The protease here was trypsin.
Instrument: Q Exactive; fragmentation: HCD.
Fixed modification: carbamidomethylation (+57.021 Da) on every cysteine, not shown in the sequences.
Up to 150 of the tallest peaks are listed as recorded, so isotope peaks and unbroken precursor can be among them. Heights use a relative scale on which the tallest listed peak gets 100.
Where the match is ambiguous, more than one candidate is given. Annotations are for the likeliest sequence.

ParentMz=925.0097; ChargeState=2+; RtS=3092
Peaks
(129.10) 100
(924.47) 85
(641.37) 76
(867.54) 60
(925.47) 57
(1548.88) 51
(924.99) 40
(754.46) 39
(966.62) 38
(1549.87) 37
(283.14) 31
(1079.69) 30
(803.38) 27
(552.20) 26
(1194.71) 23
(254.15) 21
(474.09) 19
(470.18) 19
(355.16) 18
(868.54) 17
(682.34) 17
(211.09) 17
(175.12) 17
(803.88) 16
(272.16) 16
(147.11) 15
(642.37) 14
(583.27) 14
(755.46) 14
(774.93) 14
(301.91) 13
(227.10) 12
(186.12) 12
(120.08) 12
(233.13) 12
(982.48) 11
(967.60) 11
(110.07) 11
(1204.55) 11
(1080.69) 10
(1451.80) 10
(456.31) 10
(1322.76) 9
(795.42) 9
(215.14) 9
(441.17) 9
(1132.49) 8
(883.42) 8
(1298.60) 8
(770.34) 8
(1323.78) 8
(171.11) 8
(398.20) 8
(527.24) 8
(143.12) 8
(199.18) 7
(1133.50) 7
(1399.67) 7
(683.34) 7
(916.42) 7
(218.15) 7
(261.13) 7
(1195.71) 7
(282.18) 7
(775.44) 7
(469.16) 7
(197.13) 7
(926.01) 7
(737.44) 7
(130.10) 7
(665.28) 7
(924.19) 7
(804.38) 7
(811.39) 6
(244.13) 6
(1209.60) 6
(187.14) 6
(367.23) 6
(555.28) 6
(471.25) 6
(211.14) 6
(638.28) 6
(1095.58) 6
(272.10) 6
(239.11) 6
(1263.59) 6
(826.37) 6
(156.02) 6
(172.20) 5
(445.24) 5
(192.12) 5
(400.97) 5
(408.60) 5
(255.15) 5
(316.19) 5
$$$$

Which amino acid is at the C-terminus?
R, arginine.

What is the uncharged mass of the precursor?
A neutral mass of 1848.005 Da follows from (m/z − 1.00728) × 2.

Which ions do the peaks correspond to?
ion	m/z
y6	641.37
y8	867.54
y14	1548.88
y7	754.46
y9	966.62
b3-H2O	283.14
y10	1079.69
y11	1194.71
int. PEQD	470.18
int. PEQ	355.16
int. PEQDLV	682.34
y1	175.12
y6 13C	642.37
int. PEQDL	583.27
y7 13C	755.46
y14 2+	774.93
int. PE	227.10
int. GK	186.12
b9	982.48
y10 13C	1080.69
y13	1451.80
y12	1322.76
b8	883.42
b7	770.34
b4	398.20
b5	527.24
int. PEQDLV 13C	683.34
y11 13C	1195.71
int. LPA	282.18
y14 2+ 13C	775.44
y7-NH3	737.44
int. LP	211.14
b6-NH3	638.28
b10	1095.58

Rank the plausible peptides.
  DGKPEQDLVILPALANR [0.99]